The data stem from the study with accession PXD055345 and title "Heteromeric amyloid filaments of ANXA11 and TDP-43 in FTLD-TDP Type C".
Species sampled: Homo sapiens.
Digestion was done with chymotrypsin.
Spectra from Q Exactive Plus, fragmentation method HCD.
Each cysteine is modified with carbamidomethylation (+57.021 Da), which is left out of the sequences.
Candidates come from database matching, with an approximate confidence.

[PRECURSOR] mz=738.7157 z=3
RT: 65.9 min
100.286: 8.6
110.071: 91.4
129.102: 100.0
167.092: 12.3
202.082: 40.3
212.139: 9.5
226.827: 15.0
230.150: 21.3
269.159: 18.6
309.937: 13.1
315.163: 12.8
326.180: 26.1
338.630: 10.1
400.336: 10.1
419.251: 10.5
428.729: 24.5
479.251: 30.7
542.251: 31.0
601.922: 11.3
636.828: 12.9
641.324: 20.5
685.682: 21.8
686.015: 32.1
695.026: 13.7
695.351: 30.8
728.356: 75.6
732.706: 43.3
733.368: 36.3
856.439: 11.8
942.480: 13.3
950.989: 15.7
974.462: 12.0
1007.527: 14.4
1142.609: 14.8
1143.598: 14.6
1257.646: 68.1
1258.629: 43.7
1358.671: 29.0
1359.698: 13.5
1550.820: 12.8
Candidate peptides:
#1 SNLQIRETSLDTKSVSEGHL, probability 0.99
Modifications: none
Chemical formula: C92H156N28O35
Theoretical neutral mass: 2213.1288 Da
Mass error: -1.6 ppm
Explained intensity: 57%
Bonds covered: 11 of 19
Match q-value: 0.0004
From protein: Glial fibrillary acidic protein (GFAP, P14136)
Protein positions: 385-404
Taxon: Homo sapiens
Peak assignments: 269.159: y_2, 326.180: y_3, 542.251: y_5, 641.324: y_6, 728.356: y_7, 856.439: y_8, 428.729: y_8²⁺, 479.251: y_9²⁺, 636.828: y_12²⁺, 202.082: b_2, 315.163: b_3, 942.480: b_8, 1142.609: b_10, 1257.646: b_11, 1358.671: b_12, 732.706: prec-H2O³⁺, 212.139: TK-H2O internal, 230.150: TK internal, 110.071: imm. H